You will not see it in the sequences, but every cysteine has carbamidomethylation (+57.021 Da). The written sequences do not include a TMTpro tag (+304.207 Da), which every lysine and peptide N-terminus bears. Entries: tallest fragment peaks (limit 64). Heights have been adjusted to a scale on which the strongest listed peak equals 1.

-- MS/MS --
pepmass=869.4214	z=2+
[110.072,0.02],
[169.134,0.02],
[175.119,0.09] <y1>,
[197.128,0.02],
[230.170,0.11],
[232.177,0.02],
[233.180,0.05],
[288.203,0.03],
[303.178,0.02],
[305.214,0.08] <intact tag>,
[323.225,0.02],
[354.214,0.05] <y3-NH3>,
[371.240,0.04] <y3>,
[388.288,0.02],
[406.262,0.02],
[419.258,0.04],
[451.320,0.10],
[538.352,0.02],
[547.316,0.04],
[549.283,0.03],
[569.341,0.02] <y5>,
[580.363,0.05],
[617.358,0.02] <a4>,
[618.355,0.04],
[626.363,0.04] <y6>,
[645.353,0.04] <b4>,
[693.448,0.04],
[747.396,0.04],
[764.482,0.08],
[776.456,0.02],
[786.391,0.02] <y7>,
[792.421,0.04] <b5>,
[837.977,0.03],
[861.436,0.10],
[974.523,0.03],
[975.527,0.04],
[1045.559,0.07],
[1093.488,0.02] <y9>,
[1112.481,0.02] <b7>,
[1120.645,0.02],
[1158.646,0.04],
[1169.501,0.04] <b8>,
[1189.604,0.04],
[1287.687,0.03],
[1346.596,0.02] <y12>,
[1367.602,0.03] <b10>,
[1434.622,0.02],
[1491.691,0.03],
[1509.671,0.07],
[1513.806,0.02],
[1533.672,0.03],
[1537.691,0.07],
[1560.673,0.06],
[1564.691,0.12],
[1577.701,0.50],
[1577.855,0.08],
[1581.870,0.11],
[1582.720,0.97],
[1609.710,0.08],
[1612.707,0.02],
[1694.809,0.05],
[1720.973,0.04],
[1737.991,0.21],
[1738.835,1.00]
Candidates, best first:
- SD(-h2o)GVFCCGPTPVR	30%
- S(-h2o)DGVFCCGPTPVR	10%
The site of the modification is ambiguous.
Measured neutral mass: 1736.828 Da

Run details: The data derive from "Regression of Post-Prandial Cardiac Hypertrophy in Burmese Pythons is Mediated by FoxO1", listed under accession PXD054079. The sample was sourced from Python bivittatus. Recorded for this sample: material: heart ventricle tissue; mixed: pooled feeding timepoints (TMT multiplex). Digestion: trypsin. The experiment used Q Exactive HF-X as its mass spectrometer. Peaks come from MaxQuant's processed lists, in which most multiply charged fragments are given as 1+.